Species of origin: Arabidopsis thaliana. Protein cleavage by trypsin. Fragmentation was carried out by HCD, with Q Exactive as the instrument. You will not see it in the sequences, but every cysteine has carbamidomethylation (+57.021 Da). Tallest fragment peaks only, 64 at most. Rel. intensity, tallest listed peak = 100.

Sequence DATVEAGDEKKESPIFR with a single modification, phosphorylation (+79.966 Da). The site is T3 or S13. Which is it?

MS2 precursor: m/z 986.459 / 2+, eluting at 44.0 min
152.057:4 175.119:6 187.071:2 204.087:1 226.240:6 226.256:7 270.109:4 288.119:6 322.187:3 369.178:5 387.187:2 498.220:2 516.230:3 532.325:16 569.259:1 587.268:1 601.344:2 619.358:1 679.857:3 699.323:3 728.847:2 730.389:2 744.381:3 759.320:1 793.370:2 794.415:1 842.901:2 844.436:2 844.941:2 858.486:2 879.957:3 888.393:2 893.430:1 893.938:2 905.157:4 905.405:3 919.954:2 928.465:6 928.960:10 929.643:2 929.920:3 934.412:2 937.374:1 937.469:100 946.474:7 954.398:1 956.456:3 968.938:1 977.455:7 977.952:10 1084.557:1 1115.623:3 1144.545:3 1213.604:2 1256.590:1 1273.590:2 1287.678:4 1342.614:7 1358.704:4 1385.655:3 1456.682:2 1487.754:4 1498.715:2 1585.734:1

The site that agrees with b(3) at 288.119, b(5) at 516.230 and y(11) at 1385.655 is S13 and not T3. The site turns out to be S13: DATVEAGDEKKES[Phospho]PIFR.

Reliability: 0.99
Labelled peaks:
y(1): 175.119
b(2): 187.071
b(3)-H2O: 270.109
b(3): 288.119
y(2): 322.187
b(4)-H2O: 369.178
b(4): 387.187
b(5)-H2O: 498.220
b(5): 516.230
y(4): 532.325
b(6)-H2O: 569.259
b(6): 587.268
y(5)-H3PO4: 601.344
y(12)-H3PO4^2: 679.857
y(5): 699.323
y(12)^2: 728.847
y(6)-H3PO4: 730.389
y(13)-H3PO4^2: 744.381
b(8): 759.320
y(13)^2: 793.370
y(14)^2: 842.901
y(15)-H3PO4^2: 844.436
y(15)-H3PO4^2 isotope: 844.941
y(7)-H3PO4: 858.486
y(16)-H3PO4^2: 879.957
y(15)^2: 893.430
y(15)^2 isotope: 893.938
precursor-H3PO4^2: 937.469
y(7): 956.456
precursor-H2O^2: 977.455
precursor-NH3^2: 977.952
y(8): 1084.557
y(9)-H3PO4: 1115.623
b(11): 1144.545
y(9): 1213.604
b(12): 1273.590
y(11)-H3PO4: 1287.678
b(13)-H3PO4: 1342.614
y(12)-H3PO4: 1358.704
y(11): 1385.655
y(12): 1456.682
y(13)-H3PO4: 1487.754
y(13): 1585.734